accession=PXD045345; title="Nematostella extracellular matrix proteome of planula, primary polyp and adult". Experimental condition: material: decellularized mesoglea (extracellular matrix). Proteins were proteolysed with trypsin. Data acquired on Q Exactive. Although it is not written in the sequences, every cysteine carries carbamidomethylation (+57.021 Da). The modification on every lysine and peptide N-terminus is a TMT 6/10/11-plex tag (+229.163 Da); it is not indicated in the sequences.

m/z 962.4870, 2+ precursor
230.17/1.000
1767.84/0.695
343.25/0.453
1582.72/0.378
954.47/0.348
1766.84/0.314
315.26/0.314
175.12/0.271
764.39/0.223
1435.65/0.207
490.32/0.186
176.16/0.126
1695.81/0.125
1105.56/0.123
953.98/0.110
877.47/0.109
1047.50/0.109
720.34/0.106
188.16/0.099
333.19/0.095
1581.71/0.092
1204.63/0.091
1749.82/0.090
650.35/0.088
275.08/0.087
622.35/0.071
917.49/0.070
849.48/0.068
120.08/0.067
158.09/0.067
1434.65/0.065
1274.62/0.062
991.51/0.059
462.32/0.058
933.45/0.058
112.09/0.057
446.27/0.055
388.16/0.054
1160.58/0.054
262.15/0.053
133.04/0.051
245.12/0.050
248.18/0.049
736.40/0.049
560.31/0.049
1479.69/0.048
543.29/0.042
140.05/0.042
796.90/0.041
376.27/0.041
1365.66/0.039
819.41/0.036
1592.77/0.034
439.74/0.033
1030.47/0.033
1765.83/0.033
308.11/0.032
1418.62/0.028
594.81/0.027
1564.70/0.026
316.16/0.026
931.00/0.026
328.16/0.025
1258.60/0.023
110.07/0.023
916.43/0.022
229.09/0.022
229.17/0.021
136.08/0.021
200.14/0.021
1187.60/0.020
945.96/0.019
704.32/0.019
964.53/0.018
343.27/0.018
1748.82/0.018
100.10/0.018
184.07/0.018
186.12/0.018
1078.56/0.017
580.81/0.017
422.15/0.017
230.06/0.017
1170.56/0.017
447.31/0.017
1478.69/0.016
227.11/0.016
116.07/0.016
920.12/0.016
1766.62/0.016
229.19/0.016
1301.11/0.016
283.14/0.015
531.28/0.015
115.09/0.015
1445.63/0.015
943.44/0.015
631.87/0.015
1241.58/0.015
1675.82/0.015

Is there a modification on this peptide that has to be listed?
No modification to report.

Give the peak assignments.
  175.12 y(1)
  262.15 y(2)
  333.19 y(3)
  446.27 y(4)
  560.31 y(5)
  720.34 y(6)
  819.41 y(7)
  933.45 y(8)
  1047.50 y(9)
  1160.58 y(10)
  1274.62 y(11)
  1434.65 y(12)
  1581.71 y(13)
  343.25 b(1)
  490.32 b(2)
  650.35 b(3)
  764.39 b(4)
  877.47 b(5)
  991.51 b(6)
  1105.56 b(7)
  1204.63 b(8)
  1478.69 b(10)
  158.09 y(1)-NH3
  245.12 y(2)-NH3
  316.16 y(3)-NH3
  543.29 y(5)-NH3
  916.43 y(8)-NH3
  1030.47 y(9)-NH3
  1564.70 y(13)-NH3
  1187.60 b(8)-NH3
  315.26 a(1)
  462.32 a(2)
  622.35 a(3)
  736.40 a(4)
  849.48 a(5)
  229.09 int NN
  275.08 int CN
  308.11 int FC
  328.16 int NNV
  388.16 int CNI
  422.15 int FCN
  112.09 immonium R-NH3
  120.08 immonium F
  133.04 immonium C(cam)
  230.17 cleaved tag

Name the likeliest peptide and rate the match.
* LFCNINNVCNLASR [0.99]

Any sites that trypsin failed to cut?
No, none.

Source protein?
Collagen IV NC1 domain-containing protein (V9GW22), residues 1563 to 1576 (other genes whose proteins hold it: 1).